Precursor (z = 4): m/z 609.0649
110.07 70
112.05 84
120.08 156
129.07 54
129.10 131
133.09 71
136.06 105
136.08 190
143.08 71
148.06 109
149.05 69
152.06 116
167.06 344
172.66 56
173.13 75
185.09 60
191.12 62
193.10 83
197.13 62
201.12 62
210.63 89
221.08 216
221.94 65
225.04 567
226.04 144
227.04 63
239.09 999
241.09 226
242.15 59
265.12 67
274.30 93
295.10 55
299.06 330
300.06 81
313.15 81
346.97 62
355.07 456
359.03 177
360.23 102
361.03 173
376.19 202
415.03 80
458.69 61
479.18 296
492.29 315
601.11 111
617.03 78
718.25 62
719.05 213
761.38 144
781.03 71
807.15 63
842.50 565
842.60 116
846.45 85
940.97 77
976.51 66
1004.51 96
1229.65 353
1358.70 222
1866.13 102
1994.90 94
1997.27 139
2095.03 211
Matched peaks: y3+ +KGR 360.23, y11+ 1229.65, y12+ +E 1358.70, y13++ +Y 761.38, y19++ 1004.51, y20+ +S 2095.03, b2+ +AA 143.08, b3+ +V 242.15, immonium Y 136.08
Call: AAVPSGASTGIYEALELRDGDKGR
Chance of being right: 0.90
Other candidates: none
PTMs: none
Molecular formula: C103H169N31O37
Calculated monoisotopic mass: 2432.2296 Da
Share of listed intensity explained: 15%
Measured neutral mass: 2432.230 Da

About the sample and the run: The analysed material came from Homo sapiens. Recorded for this sample: material: wound fluid; method: Q Exactive HF-X, label free, data-dependent acquisition. Digestion: none; peptides measured without protease treatment.